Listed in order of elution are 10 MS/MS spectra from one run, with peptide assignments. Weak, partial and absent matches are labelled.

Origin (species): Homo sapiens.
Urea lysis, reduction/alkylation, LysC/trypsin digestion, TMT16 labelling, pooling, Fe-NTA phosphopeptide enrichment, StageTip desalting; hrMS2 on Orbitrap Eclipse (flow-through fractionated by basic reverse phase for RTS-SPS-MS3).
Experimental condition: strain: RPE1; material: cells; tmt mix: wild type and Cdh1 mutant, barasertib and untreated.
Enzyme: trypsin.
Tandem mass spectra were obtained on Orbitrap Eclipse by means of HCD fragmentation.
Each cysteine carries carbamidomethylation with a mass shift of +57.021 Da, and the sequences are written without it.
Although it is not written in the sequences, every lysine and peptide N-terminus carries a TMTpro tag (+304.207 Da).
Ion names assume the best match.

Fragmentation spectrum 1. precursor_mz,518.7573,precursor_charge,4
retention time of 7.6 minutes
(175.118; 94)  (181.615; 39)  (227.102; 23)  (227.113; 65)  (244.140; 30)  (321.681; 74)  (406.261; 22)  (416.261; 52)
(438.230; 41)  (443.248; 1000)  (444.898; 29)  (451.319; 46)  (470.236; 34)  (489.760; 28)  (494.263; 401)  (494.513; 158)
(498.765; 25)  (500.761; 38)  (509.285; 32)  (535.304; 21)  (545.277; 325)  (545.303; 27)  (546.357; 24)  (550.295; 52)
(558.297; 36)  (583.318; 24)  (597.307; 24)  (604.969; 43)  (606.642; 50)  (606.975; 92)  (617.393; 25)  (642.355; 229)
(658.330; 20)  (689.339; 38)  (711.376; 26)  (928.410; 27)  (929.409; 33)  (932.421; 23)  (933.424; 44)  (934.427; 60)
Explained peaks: [(175.118, "y1+ +R"), (416.261, "y3+ +IQ"), (545.303, "y4+ +E"), (642.355, "y5+ +P"), (321.681, "y5++"), (443.248, "y7++ +SR"), (500.761, "y8++ +D"), (550.295, "y9++ +V"), (406.261, "b1+ +T"), (535.304, "b2+ +E"), (438.230, "b5-H3PO4++"), (545.277, "b7-H3PO4++"), (494.263, "p-H3PO4++++"), (227.102, "internal PE"), (244.140, "internal SR"), (470.236, "internal SRPE"), (494.513, "p-H3PO4++++ iso1")]
Top candidate: TES[+79.9663]RDVDSRPEIQR 99%
Bonds covered: 9 of 13

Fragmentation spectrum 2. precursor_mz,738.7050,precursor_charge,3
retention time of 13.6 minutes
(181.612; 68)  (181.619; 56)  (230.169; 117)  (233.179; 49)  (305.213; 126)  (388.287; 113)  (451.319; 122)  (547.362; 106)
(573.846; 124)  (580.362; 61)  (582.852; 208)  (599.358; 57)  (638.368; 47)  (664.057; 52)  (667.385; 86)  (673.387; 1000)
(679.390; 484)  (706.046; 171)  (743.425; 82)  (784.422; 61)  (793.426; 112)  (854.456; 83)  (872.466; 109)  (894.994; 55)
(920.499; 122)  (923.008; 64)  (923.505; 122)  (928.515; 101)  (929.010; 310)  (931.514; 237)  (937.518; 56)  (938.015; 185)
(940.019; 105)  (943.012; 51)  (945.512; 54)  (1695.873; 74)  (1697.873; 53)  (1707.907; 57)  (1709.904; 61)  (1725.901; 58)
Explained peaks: [(451.319, "y1+ +K"), (580.362, "y2+ +E"), (743.425, "y3+ +Y"), (872.466, "y4+ +E"), (854.456, "y4-H2O+"), (1725.901, "y8-NH3+"), (706.046, "p-H3PO4+++"), (305.213, "intact tag")]
Top candidate: S[+79.9663]RS[+79.9663]KDEYEK 90%
Bonds covered: 4 of 8

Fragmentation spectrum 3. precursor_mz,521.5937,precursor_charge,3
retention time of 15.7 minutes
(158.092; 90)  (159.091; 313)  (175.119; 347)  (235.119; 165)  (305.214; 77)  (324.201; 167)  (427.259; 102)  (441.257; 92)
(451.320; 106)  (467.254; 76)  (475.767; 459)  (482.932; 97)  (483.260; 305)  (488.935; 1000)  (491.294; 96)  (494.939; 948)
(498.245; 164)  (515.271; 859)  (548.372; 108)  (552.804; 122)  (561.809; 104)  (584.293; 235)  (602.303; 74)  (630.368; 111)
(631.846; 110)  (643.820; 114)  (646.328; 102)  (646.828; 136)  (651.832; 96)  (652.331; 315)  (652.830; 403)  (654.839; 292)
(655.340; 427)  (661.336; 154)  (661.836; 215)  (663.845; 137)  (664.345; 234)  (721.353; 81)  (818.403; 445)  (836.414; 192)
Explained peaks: [(175.119, "y1+ +R"), (515.271, "y4+ +PGW"), (491.294, "b1+ +W"), (324.201, "b2++ +R"), (441.257, "b4++ +PH"), (158.092, "y1-NH3+"), (498.245, "y4-NH3+"), (584.293, "y5-H3PO4+"), (721.353, "y6-H3PO4+"), (818.403, "y7-H3PO4+"), (630.368, "b2-NH3+"), (475.767, "b5-H3PO4++"), (552.804, "b7-H3PO4++"), (488.935, "p-H3PO4+++"), (235.119, "internal PH"), (159.091, "W immonium"), (305.214, "intact tag")]
Top candidate: WRPHS[+79.9663]PGWR 99%
Bonds covered: 5 of 8

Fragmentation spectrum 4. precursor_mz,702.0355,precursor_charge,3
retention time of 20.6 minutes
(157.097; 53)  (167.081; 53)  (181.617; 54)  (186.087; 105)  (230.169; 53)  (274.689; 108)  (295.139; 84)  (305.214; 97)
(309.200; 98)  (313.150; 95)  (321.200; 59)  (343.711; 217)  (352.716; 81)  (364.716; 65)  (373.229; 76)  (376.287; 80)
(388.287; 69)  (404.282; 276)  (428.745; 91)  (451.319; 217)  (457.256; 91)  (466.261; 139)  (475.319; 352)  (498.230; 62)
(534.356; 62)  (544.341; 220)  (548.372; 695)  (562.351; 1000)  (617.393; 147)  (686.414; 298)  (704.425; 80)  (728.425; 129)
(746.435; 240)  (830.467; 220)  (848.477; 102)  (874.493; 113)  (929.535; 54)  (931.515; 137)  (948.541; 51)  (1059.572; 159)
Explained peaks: [(451.319, "y1+ +K"), (548.372, "y2+ +P"), (274.689, "y2++"), (404.282, "b1+ +V"), (475.319, "b2+ +A"), (562.351, "b3+ +S"), (746.435, "b5+ +PS"), (874.493, "b6+ +Q"), (931.515, "b7+ +G"), (1059.572, "b8+ +Q"), (617.393, "y3-H3PO4+"), (309.200, "y3-H3PO4++"), (704.425, "y4-H3PO4+"), (352.716, "y4-H3PO4++"), (848.477, "y6-H3PO4+"), (544.341, "b3-H2O+"), (728.425, "b5-H2O+"), (376.287, "a1+"), (534.356, "a3+"), (157.097, "internal VG"), (186.087, "internal QG"), (295.139, "internal PSQ-H2O"), (313.150, "internal PSQ"), (498.230, "internal PSQGQ"), (305.214, "intact tag")]
Top candidate: VASPSQGQVGSSS[+79.9663]PK 98%
Bonds covered: 9 of 14

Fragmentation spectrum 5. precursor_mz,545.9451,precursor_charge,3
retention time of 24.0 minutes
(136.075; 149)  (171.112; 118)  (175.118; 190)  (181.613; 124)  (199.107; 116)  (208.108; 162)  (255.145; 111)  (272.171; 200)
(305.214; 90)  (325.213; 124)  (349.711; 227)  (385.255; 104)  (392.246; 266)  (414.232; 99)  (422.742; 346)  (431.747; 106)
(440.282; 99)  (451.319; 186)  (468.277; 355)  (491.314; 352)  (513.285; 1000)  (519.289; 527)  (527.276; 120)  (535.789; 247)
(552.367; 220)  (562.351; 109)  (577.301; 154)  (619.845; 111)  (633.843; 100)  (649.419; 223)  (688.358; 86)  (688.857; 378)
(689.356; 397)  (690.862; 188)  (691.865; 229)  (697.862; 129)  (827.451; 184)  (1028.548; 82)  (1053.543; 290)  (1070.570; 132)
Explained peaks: [(175.118, "y1+ +R"), (272.171, "y2+ +P"), (385.255, "y3+ +L"), (468.277, "b1+ +Y"), (255.145, "y2-NH3+"), (422.742, "y7-H3PO4++"), (577.301, "b7-H3PO4++"), (633.843, "b8-H3PO4++"), (440.282, "a1+"), (513.285, "p-H3PO4+++"), (136.075, "Y immonium"), (305.214, "intact tag")]
Top candidate: YPEGYRT[+79.9663]LPR 99%
Bonds covered: 4 of 9

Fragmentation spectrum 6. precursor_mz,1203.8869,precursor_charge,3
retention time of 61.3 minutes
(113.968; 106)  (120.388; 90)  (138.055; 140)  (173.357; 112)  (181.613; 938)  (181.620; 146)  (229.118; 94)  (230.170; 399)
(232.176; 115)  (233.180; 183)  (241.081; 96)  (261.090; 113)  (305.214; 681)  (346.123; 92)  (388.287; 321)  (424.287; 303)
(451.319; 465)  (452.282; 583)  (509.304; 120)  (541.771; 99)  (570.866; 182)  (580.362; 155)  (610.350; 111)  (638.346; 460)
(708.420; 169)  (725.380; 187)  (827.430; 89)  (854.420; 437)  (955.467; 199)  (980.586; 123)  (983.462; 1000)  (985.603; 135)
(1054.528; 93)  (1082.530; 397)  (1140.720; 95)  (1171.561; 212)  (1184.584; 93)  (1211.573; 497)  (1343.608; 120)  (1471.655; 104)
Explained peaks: [(451.319, "y1+ +K"), (580.362, "y2+ +E"), (708.420, "y3+ +Q"), (1140.720, "y4+ +K"), (570.866, "y4++"), (452.282, "b1+ +F"), (509.304, "b2+ +G"), (638.346, "b3+ +E"), (725.380, "b4+ +S"), (854.420, "b5+ +E"), (983.462, "b6+ +E"), (1082.530, "b7+ +V"), (1211.573, "b8+ +E"), (1471.655, "b10+ +ME"), (424.287, "a1+"), (610.350, "a3+"), (955.467, "a6+"), (229.118, "internal EV"), (261.090, "internal EM"), (346.123, "internal ESE"), (305.214, "intact tag")]
Top candidate: FGESEEVEMEVES[+79.9663]DEEDDKQEK 99%
Bonds covered: 13 of 21

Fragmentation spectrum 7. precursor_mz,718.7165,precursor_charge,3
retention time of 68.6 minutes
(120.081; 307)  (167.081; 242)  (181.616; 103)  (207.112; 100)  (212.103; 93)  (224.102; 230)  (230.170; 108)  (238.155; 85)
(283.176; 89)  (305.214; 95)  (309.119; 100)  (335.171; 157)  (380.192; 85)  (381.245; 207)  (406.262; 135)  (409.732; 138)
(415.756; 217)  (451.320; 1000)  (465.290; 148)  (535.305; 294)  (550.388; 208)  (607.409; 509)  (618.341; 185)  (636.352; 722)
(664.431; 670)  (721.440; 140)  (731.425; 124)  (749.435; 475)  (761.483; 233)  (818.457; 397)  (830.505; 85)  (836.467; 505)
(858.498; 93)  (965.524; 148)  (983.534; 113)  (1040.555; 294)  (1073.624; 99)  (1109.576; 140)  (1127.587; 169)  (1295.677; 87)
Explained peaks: [(451.320, "y1+ +K"), (550.388, "y2+ +V"), (607.409, "y3+ +G"), (664.431, "y4+ +G"), (761.483, "y5+ +P"), (381.245, "y5++"), (406.262, "b1+ +T"), (535.305, "b2+ +E"), (636.352, "b3+ +T"), (749.435, "b4+ +I"), (836.467, "b5+ +S"), (983.534, "b6+ +F"), (1040.555, "b7+ +G"), (1127.587, "b8+ +S"), (830.505, "y6-H3PO4+"), (415.756, "y6-H3PO4++"), (465.290, "y7-H3PO4++"), (1073.624, "y9-H3PO4+"), (618.341, "b3-H2O+"), (731.425, "b4-H2O+"), (818.457, "b5-H2O+"), (965.524, "b6-H2O+"), (1109.576, "b8-H2O+"), (1295.677, "b10-H3PO4+"), (721.440, "a4+"), (212.103, "internal PGG"), (120.081, "F immonium"), (305.214, "intact tag")]
Top candidate: TETISFGSVS[+79.9663]PGGVK 99%
Bonds covered: 13 of 14

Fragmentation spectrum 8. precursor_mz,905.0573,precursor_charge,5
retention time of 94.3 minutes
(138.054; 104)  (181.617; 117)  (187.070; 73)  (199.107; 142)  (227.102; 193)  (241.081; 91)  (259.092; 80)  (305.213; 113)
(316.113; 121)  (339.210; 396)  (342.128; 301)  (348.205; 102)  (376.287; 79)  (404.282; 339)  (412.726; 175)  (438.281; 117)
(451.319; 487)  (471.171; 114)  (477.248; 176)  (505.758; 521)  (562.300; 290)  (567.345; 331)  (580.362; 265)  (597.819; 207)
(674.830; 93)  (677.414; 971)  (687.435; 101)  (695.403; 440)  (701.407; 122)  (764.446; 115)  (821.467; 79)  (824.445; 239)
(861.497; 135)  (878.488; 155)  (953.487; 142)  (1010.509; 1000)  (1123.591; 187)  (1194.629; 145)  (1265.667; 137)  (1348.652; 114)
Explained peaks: [(451.319, "y1+ +K"), (580.362, "y2+ +E"), (677.414, "y3+ +P"), (339.210, "y3++"), (764.446, "y4+ +S"), (821.467, "y5+ +G"), (878.488, "y6+ +G"), (1348.652, "y10+"), (674.830, "y10++"), (404.282, "b1+ +V"), (567.345, "b2+ +Y"), (695.403, "b3+ +Q"), (824.445, "b4+ +E"), (953.487, "b5+ +E"), (1010.509, "b6+ +G"), (1123.591, "b7+ +L"), (1194.629, "b8+ +A"), (1265.667, "b9+ +A"), (376.287, "a1+"), (187.070, "internal EG"), (199.107, "internal TP"), (227.102, "internal PE"), (241.081, "internal EE-H2O"), (259.092, "internal EE"), (316.113, "internal EEG"), (342.128, "internal PED"), (438.281, "internal PALR"), (471.171, "internal PEDE"), (305.213, "intact tag")]
Top candidate: VYQEEGLAAVCTPALRPPS[+79.9663]PGPVLSQAPEDEGGSPEK 50%; VYQEEGLAAVCT[+79.9663]PALRPPSPGPVLSQAPEDEGGSPEK 25%; VYQEEGLAAVCTPALRPPSPGPVLS[+79.9663]QAPEDEGGSPEK 15%

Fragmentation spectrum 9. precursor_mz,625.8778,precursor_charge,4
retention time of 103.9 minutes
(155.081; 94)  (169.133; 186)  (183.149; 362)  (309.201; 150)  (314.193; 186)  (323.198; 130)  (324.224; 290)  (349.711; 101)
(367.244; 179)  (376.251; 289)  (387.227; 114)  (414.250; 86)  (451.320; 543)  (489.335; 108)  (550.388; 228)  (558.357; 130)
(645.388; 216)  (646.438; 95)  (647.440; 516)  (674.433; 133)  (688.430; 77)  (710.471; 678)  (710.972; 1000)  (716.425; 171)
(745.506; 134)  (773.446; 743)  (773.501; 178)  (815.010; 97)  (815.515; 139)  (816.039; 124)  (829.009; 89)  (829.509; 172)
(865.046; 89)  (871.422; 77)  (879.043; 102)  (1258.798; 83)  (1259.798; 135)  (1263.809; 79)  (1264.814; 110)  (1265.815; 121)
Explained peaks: [(451.320, "y1+ +K"), (550.388, "y2+ +V"), (647.440, "y3+ +P"), (324.224, "y3++"), (710.471, "y10++"), (376.251, "b1+ +A"), (489.335, "b2+ +L"), (871.422, "b6+"), (558.357, "b3-H3PO4+"), (645.388, "b4-H3PO4+"), (716.425, "b5-H3PO4+"), (773.446, "b6-H3PO4+"), (829.009, "b14-H3PO4++"), (155.081, "internal GP"), (367.244, "internal PIR"), (674.433, "internal PIPIRP"), (710.972, "y10++ iso1"), (829.509, "b14-H3PO4++ iso1")]
Top candidate: ALS[+79.9663]SAGPIPIRPPIVPVK 85%; ALSS[+79.9663]AGPIPIRPPIVPVK 15%
Bonds covered: 7 of 17

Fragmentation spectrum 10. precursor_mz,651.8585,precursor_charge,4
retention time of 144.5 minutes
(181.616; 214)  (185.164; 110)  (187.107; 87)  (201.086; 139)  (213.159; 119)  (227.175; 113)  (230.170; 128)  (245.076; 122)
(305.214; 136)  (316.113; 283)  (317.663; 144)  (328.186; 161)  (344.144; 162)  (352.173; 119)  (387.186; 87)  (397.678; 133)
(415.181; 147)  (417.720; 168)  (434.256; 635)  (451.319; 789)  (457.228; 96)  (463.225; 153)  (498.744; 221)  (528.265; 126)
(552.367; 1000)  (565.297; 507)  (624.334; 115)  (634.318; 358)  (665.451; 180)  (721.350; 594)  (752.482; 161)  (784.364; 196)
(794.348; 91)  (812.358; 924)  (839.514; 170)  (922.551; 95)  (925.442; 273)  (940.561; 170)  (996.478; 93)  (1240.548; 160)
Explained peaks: [(451.319, "y1+ +K"), (552.367, "y2+ +T"), (665.451, "y3+ +L"), (752.482, "y4+ +S"), (839.514, "y5+ +S"), (940.561, "y6+ +T"), (434.256, "b1+ +E"), (565.297, "b2+ +M"), (812.358, "b4+ +SC"), (925.442, "b5+ +I"), (996.478, "b6+ +A"), (1240.548, "b8+ +ED"), (922.551, "y6-H2O+"), (634.318, "b3-H2O+"), (794.348, "b4-H2O+"), (624.334, "a3+"), (784.364, "a4+"), (185.164, "internal VI-CO"), (201.086, "internal AE"), (213.159, "internal VI"), (227.175, "internal II"), (245.076, "internal ED"), (316.113, "internal AED"), (328.186, "internal DVI"), (344.144, "internal EDV"), (415.181, "internal AEDV"), (457.228, "internal EDVI"), (305.214, "intact tag")]
Top candidate: EMSCIAEDVIIVTSSLTK 99%
Bonds covered: 12 of 17